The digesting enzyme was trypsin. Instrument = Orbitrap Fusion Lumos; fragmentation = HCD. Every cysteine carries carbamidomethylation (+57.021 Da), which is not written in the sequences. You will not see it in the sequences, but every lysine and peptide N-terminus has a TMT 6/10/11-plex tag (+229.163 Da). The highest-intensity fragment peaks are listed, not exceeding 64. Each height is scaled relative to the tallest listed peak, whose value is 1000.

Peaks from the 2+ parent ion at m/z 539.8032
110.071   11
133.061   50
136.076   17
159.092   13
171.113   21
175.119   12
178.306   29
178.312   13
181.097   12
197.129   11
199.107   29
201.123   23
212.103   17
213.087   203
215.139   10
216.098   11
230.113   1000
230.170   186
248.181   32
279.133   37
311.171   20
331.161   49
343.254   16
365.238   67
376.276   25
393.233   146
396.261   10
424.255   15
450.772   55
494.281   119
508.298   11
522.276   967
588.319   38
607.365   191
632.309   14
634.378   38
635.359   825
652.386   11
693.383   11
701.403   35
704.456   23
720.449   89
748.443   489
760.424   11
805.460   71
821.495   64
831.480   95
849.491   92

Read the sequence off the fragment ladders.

The neutral mass of the precursor (m/z 539.8032, 2+) is 1077.592 Da.

y ladder, read from the C-terminal end, beginning with water plus a proton (19.018):
y1 133.061: +114.043 = N
y2 230.113: +97.052 = P
y3 331.161: +101.048 = T
Going from the last y ion to the whole peptide (MH+): 747.44 = a stretch of undetermined residues

b series, read from the N-terminus, beginning at a proton (1.007):
b1 393.233: +392.226 = Y with the terminal +229.16
b2 522.276: +129.043 = E
b3 635.359: +113.083 = L/I
b4 748.443: +113.084 = L/I
b5 849.491: +101.048 = T
Beyond the last b ion, up to the whole peptide (MH+, less water): 211.10 = perhaps N + P (order unknown)

The matched peptide reads YEILTPN and has a calculated mass of 1077.591 Da. The mass differences alone cannot distinguish L from I.

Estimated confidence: 99%
Peak labels:
133.061 → y1
230.113 → y2
331.161 → y3
393.233 → b1
522.276 → b2
635.359 → b3
748.443 → b4
849.491 → b5
212.103 → y2-H2O
213.087 → y2-NH3
831.480 → b5-H2O
365.238 → a1
494.281 → a2
607.365 → a3
720.449 → a4
821.495 → a5
171.113 → int(TP-CO)
181.097 → int(TP-H2O)
197.129 → int(LT-H2O)
199.107 → int(TP)
215.139 → int(LT)
136.076 → immonium Y
230.170 → cleaved tag